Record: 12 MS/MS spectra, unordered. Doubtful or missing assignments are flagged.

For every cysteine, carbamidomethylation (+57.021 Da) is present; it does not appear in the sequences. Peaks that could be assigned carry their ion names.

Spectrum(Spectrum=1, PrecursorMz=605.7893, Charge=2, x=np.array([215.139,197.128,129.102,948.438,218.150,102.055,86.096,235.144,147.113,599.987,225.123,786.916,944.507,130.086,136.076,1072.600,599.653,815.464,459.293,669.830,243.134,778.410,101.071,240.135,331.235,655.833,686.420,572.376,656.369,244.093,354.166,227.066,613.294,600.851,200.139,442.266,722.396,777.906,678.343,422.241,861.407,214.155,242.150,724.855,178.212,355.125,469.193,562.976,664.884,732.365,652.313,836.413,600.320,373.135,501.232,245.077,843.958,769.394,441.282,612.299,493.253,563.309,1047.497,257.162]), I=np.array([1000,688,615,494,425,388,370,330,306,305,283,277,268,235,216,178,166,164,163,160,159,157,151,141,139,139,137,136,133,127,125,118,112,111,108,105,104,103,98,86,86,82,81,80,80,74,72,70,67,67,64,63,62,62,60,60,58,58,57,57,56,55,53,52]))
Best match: not identified

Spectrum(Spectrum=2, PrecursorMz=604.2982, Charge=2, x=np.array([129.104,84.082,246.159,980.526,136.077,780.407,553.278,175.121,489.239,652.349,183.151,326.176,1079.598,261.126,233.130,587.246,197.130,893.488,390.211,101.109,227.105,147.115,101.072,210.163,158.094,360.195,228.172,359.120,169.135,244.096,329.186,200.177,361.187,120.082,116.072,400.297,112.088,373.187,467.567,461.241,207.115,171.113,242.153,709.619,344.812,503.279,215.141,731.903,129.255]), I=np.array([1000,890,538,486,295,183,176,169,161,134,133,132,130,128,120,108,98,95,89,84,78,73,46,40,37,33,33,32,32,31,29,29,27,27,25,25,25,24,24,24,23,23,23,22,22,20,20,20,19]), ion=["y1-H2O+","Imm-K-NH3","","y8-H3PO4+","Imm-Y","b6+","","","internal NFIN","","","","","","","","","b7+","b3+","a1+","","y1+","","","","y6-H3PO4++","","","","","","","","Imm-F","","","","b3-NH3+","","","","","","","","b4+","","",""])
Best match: KNFINYLS(+79.97)K via the M+1 peak (prob. 0.99)
PTMs: phosphorylation on S8

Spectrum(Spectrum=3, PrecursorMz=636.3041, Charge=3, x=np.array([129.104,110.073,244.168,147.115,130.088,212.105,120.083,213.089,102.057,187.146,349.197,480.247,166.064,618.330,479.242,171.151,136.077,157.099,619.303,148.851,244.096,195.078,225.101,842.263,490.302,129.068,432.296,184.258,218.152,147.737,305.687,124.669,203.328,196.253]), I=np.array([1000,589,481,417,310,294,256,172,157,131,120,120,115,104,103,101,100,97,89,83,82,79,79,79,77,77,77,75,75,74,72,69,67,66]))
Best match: no peptide assigned

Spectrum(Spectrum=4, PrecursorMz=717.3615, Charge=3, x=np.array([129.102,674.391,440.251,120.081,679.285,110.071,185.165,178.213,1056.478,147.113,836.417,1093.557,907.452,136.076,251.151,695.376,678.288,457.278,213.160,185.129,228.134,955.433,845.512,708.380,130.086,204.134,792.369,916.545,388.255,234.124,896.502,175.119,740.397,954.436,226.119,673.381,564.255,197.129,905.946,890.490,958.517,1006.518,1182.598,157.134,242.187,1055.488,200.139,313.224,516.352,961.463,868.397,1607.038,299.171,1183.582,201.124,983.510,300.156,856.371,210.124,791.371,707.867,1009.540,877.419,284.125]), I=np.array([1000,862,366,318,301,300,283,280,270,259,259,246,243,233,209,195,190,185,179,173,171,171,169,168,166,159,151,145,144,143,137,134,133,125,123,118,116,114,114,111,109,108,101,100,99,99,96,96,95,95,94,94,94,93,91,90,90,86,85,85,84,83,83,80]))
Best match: not identified

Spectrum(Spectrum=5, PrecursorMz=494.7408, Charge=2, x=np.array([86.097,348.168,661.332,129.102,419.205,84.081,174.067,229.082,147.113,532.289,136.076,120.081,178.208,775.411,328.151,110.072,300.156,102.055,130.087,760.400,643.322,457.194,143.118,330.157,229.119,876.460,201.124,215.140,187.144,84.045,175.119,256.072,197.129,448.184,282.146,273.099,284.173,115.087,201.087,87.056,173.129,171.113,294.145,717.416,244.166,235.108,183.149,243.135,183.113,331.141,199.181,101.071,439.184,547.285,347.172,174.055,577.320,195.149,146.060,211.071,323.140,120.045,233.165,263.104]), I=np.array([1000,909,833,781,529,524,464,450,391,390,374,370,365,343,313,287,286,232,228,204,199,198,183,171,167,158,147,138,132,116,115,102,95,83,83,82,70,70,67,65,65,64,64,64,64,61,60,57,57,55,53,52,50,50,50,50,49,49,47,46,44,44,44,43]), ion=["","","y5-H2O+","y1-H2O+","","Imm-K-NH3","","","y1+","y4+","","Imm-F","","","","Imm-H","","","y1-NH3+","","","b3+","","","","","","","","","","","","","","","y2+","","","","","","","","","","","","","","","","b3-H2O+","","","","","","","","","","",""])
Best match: KT(+79.97)FFTHK (prob. 0.75); T(+79.97)KFFTHK (prob. 0.15)

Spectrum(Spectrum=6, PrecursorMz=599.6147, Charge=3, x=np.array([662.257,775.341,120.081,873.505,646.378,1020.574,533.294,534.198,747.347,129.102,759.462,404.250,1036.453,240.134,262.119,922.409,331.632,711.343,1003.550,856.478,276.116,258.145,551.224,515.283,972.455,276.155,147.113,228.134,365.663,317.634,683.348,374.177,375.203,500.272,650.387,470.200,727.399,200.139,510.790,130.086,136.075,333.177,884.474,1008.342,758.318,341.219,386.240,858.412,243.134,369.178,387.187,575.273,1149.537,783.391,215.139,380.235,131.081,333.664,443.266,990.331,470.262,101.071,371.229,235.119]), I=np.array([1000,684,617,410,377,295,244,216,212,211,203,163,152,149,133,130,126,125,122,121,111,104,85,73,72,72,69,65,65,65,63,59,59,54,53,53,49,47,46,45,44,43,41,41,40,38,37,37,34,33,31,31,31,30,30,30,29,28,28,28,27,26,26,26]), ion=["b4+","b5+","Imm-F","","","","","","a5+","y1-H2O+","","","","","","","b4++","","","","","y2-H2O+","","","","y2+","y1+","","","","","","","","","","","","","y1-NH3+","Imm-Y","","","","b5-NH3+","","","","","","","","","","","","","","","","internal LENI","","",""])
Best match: (+42.01)-Y(+79.97)KFTLENIKN(+0.98)M(+15.99)EK (prob. 0.85)
PTMs: acetylation on the N-terminus, phosphorylation on Y1, deamidation on N10 and oxidation on M11

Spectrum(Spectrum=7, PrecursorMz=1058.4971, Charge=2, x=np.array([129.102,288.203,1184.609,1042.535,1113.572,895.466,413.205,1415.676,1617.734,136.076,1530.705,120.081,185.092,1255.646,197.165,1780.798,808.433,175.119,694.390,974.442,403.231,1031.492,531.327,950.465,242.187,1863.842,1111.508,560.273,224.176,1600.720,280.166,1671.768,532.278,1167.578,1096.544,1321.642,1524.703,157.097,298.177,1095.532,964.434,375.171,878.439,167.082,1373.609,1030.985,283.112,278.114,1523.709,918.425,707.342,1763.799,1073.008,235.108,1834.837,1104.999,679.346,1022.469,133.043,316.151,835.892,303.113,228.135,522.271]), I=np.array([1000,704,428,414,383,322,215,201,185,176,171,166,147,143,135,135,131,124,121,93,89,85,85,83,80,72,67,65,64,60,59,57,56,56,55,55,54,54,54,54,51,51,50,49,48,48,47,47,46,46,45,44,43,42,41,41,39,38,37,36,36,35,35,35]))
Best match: no confident match

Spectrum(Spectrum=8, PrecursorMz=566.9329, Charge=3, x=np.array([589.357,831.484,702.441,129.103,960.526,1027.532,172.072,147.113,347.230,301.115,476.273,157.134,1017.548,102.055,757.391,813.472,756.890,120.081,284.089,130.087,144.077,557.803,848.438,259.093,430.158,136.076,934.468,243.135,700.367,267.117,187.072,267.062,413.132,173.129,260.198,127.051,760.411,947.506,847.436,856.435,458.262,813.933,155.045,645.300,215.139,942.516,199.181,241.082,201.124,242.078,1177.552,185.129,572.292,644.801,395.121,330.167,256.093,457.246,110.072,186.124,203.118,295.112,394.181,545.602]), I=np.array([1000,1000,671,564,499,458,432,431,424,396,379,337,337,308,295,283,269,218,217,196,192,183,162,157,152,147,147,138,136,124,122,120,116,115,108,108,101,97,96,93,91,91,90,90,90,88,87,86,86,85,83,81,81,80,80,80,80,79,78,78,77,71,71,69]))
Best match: no peptide assigned

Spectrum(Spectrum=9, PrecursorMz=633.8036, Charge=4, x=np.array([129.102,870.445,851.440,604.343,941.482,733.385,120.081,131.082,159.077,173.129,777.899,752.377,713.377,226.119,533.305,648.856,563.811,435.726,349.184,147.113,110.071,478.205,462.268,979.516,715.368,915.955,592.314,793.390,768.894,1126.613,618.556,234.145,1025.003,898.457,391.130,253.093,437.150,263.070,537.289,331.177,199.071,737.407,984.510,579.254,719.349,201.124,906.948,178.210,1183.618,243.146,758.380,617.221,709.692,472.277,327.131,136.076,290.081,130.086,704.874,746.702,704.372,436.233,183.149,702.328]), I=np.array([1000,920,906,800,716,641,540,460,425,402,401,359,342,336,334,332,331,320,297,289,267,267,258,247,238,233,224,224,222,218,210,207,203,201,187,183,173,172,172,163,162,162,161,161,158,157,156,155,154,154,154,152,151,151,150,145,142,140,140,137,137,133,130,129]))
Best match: not identified

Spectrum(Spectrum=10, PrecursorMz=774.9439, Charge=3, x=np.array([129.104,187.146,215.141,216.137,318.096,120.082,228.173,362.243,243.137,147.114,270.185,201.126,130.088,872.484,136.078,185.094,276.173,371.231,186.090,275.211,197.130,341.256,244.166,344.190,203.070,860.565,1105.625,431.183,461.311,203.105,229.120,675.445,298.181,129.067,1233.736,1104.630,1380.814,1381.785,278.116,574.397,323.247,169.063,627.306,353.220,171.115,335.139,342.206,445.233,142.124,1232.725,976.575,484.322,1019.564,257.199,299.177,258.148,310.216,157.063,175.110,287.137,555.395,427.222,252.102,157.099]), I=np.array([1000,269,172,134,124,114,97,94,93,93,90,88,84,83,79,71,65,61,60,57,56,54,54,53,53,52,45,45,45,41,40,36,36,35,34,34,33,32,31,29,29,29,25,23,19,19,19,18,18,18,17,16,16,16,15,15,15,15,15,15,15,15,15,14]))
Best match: none found

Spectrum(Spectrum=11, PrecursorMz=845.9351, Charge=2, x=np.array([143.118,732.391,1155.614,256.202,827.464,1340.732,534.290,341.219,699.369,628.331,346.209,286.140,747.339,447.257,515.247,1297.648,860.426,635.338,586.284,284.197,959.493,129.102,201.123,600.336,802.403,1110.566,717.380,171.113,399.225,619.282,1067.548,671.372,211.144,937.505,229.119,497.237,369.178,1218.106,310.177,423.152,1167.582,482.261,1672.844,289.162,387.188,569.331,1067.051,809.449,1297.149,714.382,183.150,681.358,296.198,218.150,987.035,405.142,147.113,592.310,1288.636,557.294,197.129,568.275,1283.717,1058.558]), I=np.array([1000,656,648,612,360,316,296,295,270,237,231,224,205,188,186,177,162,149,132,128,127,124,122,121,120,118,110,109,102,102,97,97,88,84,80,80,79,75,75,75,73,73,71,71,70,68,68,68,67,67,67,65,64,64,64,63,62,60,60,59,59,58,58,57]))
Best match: unassigned

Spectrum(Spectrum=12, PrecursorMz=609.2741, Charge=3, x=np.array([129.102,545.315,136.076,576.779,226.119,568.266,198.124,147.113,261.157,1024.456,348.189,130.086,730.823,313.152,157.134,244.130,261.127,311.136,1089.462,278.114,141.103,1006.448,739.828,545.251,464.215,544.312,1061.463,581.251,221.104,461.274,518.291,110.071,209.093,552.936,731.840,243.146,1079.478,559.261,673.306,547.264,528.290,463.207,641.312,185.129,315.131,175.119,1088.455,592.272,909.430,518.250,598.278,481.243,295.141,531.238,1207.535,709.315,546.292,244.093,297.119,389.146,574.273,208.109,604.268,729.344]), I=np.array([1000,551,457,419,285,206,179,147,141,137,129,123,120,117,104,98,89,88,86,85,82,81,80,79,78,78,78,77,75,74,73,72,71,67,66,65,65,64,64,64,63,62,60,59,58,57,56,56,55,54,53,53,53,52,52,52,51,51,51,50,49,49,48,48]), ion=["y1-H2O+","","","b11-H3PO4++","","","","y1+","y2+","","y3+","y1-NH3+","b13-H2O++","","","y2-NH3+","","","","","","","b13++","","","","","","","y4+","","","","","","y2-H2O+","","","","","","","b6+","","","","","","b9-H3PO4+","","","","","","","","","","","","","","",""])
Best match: (+42.01)-ADILN(+0.98)AT(+79.97)NAKN(+0.98)DISNK (prob. 0.40); (+42.01)-ADILNAT(+79.97)N(+0.98)AKN(+0.98)DISNK (prob. 0.20); (+42.01)-ADILN(+0.98)AT(+79.97)NAKNDISNK via the M+1 peak (prob. 0.20); (+42.01)-ADILN(+0.98)AT(+79.97)N(+0.98)AKNDISNK (prob. 0.15)

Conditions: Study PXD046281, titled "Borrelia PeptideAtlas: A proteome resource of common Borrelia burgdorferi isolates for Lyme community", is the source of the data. The sample comes from Borreliella burgdorferi. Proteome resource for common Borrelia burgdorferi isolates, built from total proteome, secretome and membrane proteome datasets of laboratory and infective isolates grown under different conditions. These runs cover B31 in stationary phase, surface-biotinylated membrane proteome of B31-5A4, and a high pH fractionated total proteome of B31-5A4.